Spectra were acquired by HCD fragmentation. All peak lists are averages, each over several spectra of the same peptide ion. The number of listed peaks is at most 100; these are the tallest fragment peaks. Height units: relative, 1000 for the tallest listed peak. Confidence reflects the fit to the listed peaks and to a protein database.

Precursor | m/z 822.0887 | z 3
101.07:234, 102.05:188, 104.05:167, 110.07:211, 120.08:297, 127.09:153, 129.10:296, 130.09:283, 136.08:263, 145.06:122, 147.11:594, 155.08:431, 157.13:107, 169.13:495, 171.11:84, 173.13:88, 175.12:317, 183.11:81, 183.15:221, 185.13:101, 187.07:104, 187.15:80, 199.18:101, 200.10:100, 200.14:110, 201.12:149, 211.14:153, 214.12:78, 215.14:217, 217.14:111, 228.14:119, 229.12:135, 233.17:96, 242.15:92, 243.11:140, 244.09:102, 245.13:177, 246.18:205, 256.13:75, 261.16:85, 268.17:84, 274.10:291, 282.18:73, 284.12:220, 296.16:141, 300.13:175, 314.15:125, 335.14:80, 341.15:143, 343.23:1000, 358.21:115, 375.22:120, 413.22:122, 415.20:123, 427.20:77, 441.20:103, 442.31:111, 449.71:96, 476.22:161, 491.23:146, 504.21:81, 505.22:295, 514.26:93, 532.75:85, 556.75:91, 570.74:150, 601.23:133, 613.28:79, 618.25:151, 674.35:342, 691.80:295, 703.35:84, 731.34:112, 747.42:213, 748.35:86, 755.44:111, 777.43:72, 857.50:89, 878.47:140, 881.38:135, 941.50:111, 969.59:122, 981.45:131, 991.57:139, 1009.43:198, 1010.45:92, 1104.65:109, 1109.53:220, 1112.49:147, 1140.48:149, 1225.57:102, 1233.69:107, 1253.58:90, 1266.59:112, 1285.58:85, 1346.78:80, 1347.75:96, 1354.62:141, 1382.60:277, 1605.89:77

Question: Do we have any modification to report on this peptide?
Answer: Yes, the peptide has a sodium ion in place of a proton on E3.

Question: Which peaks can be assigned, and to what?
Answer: 147.11 y1; 246.18 y2; 343.23 y3; 442.31 y4; 755.44 y7; 969.59 y9; 155.08 b2; 881.38 b8; 1009.43 b9; 1140.48 b10; 1382.60 b12; 129.10 y1-H2O; 130.09 y1-NH3; 127.09 a2; 981.45 a9; 1112.49 a10; 1354.62 a12; 314.15 int AQN; 335.14 int GYN; 413.22 int AQNV; 415.20 int TAQN; 101.07 immonium Q; 102.05 immonium E; 104.05 immonium M; 136.08 immonium Y

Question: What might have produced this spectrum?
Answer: PGEGYNIQQMLEILTAQNVPVK and a sodium ion in place of a proton (+21.982 Da), position not fixed by the fragments (0.99)

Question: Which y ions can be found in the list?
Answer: y1, y2, y3, y4, y7 and y9.

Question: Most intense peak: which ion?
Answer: The peak at m/z 343.23 is assigned to y3, which represents the last 3 residues (PVK), charge 1+.

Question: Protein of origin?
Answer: Protein YchN (ychN, P0AB52), residues 55 to 76.